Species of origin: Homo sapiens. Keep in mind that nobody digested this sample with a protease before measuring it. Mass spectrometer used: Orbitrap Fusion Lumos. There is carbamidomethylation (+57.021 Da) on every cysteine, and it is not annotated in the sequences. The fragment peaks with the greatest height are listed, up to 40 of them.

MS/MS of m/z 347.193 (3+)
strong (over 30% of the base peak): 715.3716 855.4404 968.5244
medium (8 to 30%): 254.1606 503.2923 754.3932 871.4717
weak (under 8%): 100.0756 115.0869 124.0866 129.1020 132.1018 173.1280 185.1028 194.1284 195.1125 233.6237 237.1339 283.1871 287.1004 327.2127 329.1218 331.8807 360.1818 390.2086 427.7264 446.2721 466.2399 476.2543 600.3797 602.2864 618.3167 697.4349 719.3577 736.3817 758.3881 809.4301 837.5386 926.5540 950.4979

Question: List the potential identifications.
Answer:
1. APRPDGGRTL | 99%

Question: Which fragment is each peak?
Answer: 132.10 (y1); 254.16 (PR internal); 427.73 (y8-17(2+)); 446.27 (y4); 466.24 (PRPD internal); 476.25 (y9-17(2+)); 503.29 (y5); 618.32 (y6); 715.37 (y7); 871.47 (y8); 968.52 (y9)

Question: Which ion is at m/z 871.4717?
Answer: m/z 871.4717: y8, the last 8 residues (RPDGGRTL), charge 1+.

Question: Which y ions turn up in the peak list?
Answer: y1, y4, y5, y6, y7, y8 and y9.

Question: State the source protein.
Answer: E3 ubiquitin-protein ligase NEURL1B (NEURL1B, A8MQ27), residues 301 to 310.